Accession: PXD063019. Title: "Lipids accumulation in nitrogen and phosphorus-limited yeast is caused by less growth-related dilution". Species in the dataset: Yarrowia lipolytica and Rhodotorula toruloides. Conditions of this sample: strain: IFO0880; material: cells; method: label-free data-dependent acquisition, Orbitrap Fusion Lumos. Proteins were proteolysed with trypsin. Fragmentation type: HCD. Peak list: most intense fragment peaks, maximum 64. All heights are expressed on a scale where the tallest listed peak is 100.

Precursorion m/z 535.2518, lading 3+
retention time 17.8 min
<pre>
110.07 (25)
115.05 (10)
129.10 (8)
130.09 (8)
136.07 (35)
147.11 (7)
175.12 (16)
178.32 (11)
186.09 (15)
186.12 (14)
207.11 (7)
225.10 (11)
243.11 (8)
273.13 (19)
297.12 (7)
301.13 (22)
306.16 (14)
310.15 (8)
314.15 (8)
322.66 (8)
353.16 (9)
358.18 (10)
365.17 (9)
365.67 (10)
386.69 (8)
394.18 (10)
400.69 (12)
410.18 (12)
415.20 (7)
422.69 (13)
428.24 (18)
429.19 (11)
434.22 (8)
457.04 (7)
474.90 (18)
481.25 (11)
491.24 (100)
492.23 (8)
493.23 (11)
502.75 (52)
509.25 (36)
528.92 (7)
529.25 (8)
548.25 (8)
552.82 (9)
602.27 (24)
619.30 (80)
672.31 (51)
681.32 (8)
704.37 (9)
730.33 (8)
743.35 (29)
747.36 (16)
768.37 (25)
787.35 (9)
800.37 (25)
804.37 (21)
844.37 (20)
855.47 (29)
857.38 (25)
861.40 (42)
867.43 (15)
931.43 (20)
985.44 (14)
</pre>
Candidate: SHQGVYAGGQQGQMR
How sure: 99%
Calculated mass: 1602.7321 Da; Mass error: +0.9 ppm; Intensity explained: 68%; Cleavages seen: 13 of 14; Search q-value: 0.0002; Measured neutral mass: 1602.734 Da; Peptide ends: one end was not made by the enzyme
Fragment matches: 175.12 [y1]; 306.16 [y2]; 434.22 [y3]; 491.24 [y4]; 619.30 [y5]; 310.15 [y5^2]; 747.36 [y6]; 804.37 [y7]; 861.40 [y8]; 548.25 [y10^2]; 225.10 [b2]; 353.16 [b3]; 410.18 [b4]; 509.25 [b5]; 672.31 [b6]; 743.35 [b7]; 800.37 [b8]; 400.69 [b8^2]; 857.38 [b9]; 429.19 [b9^2]; 985.44 [b10]; 493.23 [b10^2]; 602.27 [y5-NH3]; 730.33 [y6-NH3]; 365.67 [y6-NH3^2]; 787.35 [y7-NH3]; 394.18 [y7-NH3^2]; 844.37 [y8-NH3]; 422.69 [y8-NH3^2]; 481.25 [a5]; 529.25 [p-H2O^3]; 115.05 [GG internal]; 186.09 [QG internal]; 243.11 [GGQ internal]; 314.15 [GQQ internal]; 110.07 [H immonium]; 136.07 [Y immonium]